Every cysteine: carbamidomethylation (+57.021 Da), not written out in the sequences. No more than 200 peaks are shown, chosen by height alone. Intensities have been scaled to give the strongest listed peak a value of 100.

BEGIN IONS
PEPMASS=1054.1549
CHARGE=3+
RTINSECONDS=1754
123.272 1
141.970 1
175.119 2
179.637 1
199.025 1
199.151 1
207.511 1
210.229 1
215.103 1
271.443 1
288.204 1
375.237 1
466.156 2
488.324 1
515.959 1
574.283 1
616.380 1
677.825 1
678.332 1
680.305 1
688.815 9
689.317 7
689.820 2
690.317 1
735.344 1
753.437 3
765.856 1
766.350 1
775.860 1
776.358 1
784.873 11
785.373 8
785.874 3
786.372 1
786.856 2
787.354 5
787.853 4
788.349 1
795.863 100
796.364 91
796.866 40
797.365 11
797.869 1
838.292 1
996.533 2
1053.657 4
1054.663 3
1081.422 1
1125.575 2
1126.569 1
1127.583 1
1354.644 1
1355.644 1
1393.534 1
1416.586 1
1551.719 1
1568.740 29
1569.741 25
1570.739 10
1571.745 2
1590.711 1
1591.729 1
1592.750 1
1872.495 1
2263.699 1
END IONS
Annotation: 175.119 = y1 +R, 288.204 = y2 +L, 375.237 = y3 +S, 488.324 = y4 +L, 616.380 = y5 +Q, 753.437 = y6 +H, 996.533 = y8 +NE, 1125.575 = y9 +E, 1354.644 = y11 +ND, 677.825 = y11(2+), 735.344 = y12(2+) +D, 1568.740 = y13 +V, 784.873 = y13(2+), 1551.719 = y13-NH3, 776.358 = y13-NH3(2+), 678.332 = y11(2+) M+1, 785.373 = y13(2+) M+1, 785.874 = y13(2+) M+2, 786.372 = y13(2+) M+3, 1126.569 = y9 M+1, 1127.583 = y9 M+2, 1355.644 = y11 M+1, 1569.741 = y13 M+1, 1570.739 = y13 M+2, 1571.745 = y13 M+3
Putative peptide: GCELKADKDYHFKVDNDENEHQLSLR
Match confidence: 60%
Close rivals: something else (40%)
Observed mass: 3159.443 Da

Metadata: The origin of the sample is Homo sapiens. Fragmentation was done with HCD.